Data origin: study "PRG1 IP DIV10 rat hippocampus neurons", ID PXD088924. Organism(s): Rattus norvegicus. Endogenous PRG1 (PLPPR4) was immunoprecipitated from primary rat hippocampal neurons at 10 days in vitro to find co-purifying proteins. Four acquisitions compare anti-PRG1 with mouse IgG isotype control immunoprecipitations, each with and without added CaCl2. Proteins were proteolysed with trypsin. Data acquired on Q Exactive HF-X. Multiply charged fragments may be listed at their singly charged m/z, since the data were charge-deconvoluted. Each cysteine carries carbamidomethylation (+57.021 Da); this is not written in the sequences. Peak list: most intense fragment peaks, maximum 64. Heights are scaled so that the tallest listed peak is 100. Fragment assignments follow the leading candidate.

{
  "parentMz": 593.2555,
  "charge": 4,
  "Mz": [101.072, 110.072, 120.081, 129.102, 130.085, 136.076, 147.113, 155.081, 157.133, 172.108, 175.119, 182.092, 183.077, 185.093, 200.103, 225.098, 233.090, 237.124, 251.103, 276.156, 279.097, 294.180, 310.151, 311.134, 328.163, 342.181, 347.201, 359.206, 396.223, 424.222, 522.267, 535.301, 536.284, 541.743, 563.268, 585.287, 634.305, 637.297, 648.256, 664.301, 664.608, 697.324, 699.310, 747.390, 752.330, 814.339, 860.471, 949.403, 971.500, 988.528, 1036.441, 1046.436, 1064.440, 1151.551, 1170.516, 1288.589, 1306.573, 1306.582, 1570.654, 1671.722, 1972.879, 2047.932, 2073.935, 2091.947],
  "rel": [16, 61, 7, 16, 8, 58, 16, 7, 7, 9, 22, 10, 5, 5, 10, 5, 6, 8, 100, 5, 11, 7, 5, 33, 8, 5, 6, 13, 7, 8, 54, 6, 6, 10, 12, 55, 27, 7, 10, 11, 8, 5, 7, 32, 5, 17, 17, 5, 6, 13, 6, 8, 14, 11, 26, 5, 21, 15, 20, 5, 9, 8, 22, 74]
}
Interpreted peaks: 110.072 imm(H), 136.076 imm(Y), 175.119 y1, 185.093 internal PS, 225.098 internal SH, 251.103 a2, 279.097 b2, 310.151 y5-H2O++, 342.181 y3-NH3, 359.206 y3, 522.267 y4, 541.743 y9++, 637.297 y5, 664.301 y16+++, 699.310 b5, 752.330 y6, 814.339 b6, 1036.441 a8, 1046.436 b8-H2O, 1064.440 b8, 1288.589 y11-H2O, 1306.573 y11, 1671.722 y14, 1972.879 y16-H2O, 2073.935 y17-H2O, 2091.947 y17
Proposed sequence: DYTYRDYSHSSSRDDYPSR [firm, 99%]
Chemical formula: C100H140N30O38 | Precursor error: -0.7 ppm | Bond coverage: 11 of 18 | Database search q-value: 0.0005 | Order taken from the database: D1-Y2, Y4-R5, Y7-S8, H9-S10, S11-R13, P17-S18